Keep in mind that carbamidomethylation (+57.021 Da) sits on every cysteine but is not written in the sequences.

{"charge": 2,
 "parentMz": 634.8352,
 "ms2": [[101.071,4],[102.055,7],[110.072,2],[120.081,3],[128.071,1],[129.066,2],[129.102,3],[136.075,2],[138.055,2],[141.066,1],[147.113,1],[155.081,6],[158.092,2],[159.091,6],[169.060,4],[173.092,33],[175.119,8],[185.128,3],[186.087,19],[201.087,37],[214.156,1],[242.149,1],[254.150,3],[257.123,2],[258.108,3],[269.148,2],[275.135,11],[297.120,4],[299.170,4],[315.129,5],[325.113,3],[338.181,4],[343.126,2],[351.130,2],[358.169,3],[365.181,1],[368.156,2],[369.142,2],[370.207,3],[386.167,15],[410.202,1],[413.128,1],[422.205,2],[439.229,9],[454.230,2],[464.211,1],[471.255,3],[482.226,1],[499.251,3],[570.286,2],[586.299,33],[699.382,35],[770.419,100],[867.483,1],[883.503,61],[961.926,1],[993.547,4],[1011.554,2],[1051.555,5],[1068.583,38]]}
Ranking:
  AEGQIALFTYR (secure)
Modifications: none
Molecular formula: C58H89N15O17
Monoisotopic mass: 1267.6561 Da
Cleavages seen: 9 of 10
From protein: Small ribosomal subunit protein uS15 (rpsO, A5FJZ2)
Protein positions: 24-34
Species: Flavobacterium johnsoniae
Order not shown by the fragments: A1-E2
Explained peaks: 101.071 imm(Q), 102.055 imm(E), 120.081 imm(F), 136.075 imm(Y), 158.092 y1-NH3, 173.092 a2, 175.119 y1, 185.128 internal IA, 186.087 internal GQ, 201.087 b2, 214.156 internal QI-CO, 242.149 internal QI, 258.108 b3, 297.120 internal EGQ-H2O, 299.170 internal GQI, 315.129 internal EGQ, 338.181 y2, 358.169 a4, 368.156 b4-H2O, 369.142 b4-NH3, 370.207 internal GQIA, 386.167 b4, 422.205 y3-NH3, 439.229 y3, 471.255 a5, 482.226 b5-NH3, 499.251 b5, 570.286 b6, 586.299 y4, 699.382 y5, 770.419 y6, 883.503 y7, 993.547 y8-H2O, 1011.554 y8, 1051.555 y9-NH3, 1068.583 y9

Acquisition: Taxonomy: Flavobacterium johnsoniae. Conditions of this sample: strain: CJ1827 (streptomycin-resistant derivative of ATCC 17061); material: cell lysate; medium: Casitone Yeast Extract (CYE); extract: anti-GFP co-immunoprecipitation after DSSO cross-linking. The enzyme used for digestion was trypsin. The experiment used Q Exactive Plus as its mass spectrometer. Fragment m/z values are singly charged equivalents where a charge could be assigned, and as recorded otherwise.